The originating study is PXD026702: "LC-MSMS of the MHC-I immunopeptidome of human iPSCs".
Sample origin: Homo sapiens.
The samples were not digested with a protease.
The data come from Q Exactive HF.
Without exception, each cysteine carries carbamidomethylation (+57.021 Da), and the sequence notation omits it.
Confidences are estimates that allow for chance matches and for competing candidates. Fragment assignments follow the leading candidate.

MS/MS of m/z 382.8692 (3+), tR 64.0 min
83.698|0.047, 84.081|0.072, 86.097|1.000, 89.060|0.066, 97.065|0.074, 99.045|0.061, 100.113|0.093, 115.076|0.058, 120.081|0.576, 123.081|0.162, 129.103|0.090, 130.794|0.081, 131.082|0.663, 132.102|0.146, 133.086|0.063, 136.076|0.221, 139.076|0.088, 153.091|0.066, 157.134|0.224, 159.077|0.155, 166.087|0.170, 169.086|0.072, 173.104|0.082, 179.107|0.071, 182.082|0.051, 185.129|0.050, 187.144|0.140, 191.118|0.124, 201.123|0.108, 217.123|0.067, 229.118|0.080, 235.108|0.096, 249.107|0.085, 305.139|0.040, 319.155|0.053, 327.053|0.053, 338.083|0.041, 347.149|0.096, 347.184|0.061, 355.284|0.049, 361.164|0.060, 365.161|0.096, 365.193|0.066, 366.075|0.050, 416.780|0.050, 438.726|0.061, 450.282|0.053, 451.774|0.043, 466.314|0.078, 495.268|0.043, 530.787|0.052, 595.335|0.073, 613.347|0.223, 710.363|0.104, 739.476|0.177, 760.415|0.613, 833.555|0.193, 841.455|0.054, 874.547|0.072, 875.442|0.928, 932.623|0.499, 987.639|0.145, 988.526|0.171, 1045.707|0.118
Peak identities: y1 +F (166.087); y3 +RK (450.282); y4 +Y (613.347); y5 +F (760.415); y6 +D (875.442); y7 +I (988.526); b2 +SA (159.077); y4-H2O (595.335); a2 (131.082); int. AI-CO (157.134); int. AI (185.129); int. ID-CO (201.123); int. ID (229.118); imm K-NH3 (84.081); imm L/I (86.097); imm F (120.081); imm Y (136.076)
Best candidate: SAIDFYRKF
Posterior probability: 99%
Calculated mass: 1145.5869 Da | Bonds covered: 6 of 8 | Source protein: N-alpha-acetyltransferase 50 (NAA50, Q9GZZ1) | Location: 119-127 | Organism: Homo sapiens | Order not shown by the fragments: S1-A2, R7-K8